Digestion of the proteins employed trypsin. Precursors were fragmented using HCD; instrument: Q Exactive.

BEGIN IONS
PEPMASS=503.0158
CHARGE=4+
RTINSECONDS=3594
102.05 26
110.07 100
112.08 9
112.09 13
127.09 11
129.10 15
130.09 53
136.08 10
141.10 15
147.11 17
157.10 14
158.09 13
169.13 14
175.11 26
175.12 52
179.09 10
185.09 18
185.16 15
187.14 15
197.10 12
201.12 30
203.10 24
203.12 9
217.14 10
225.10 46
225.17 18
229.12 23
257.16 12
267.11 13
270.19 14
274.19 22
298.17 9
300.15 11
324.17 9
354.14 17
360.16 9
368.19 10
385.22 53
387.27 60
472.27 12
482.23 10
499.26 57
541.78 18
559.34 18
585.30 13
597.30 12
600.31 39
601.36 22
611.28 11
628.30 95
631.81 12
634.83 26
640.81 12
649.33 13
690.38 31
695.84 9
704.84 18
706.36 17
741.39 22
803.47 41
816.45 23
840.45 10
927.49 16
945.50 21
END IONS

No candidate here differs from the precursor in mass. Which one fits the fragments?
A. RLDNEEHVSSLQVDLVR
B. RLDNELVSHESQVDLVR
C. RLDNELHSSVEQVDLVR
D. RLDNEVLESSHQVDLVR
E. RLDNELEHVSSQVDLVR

B: RLDNELVSHESQVDLVR.

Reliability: 0.99
Annotated peaks:
* 102.05 = imm. E
* 110.07 = imm. H
* 112.09 = imm. R-NH3
* 127.09 = b2-NH3++
* 158.09 = y1-NH3
* 175.12 = y1
* 197.10 = int SH-CO
* 201.12 = int LD-CO
* 225.10 = int SH
* 229.12 = int LD
* 257.16 = y2-NH3
* 267.11 = int HE
* 270.19 = b2
* 274.19 = y2
* 324.17 = int VSH
* 354.14 = int SHE
* 368.19 = b3-NH3
* 385.22 = b3
* 387.27 = y3
* 482.23 = b4-NH3
* 499.26 = b4
* 541.78 = y9++
* 585.30 = y10++
* 597.30 = b10++
* 600.31 = a5
* 601.36 = y5
* 611.28 = b5-NH3
* 628.30 = b5
* 631.81 = b11-H2O++
* 634.83 = y11++
* 640.81 = b11++
* 695.84 = b12-H2O++
* 704.84 = b12++
* 741.39 = b6
* 816.45 = y7
* 840.45 = b7
* 927.49 = b8
* 945.50 = y8